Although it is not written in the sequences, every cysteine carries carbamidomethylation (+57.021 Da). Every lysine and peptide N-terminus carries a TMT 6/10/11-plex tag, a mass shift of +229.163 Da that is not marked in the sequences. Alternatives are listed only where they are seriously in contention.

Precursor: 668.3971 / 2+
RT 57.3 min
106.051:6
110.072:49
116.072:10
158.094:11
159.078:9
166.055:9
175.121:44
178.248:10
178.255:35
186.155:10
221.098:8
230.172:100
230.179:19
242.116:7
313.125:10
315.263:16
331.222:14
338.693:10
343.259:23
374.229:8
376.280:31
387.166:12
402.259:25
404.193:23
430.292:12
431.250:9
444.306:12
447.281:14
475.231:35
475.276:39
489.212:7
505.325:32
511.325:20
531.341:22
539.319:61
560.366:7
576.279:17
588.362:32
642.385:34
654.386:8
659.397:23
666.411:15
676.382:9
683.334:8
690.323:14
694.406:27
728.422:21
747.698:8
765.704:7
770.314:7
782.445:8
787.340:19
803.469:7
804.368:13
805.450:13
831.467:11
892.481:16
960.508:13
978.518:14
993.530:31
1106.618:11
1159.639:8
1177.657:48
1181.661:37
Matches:
1. ITSYHEK (prob. 99%)
Modifications: only the fixed ones | Chemical formula: C55[13C]8H100N12[15N]2O17 | Precursor mass error: +14.7 ppm | Matched intensity: 37% | Cleavages seen: 6 of 6 | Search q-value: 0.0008 | Neutral mass: 1334.780 Da | Stretches of unproven order: none
Peak assignments:
m/z 230.172: whole tag
m/z 110.072: imm(H)
m/z 642.385: y3
m/z 505.325: y2
m/z 993.530: y6
m/z 376.280: y1
m/z 694.406: b4
m/z 343.259: b1
m/z 531.341: b3
m/z 315.263: a1
m/z 892.481: y5
m/z 666.411: a4
m/z 960.508: b6
m/z 805.450: y4
m/z 444.306: b2
m/z 831.467: b5
m/z 489.212: int(TSYH)
m/z 803.469: a5

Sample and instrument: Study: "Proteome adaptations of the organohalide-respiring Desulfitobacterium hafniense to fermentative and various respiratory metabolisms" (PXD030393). Organism: Desulfitobacterium hafniense DCB-2. Sample conditions: strain: DCB-2; material: cells; extract: OFF-Gel peptide fraction; fraction: 09. Protease: trypsin. Spectra were acquired by HCD fragmentation; the instrument was Orbitrap Fusion Lumos.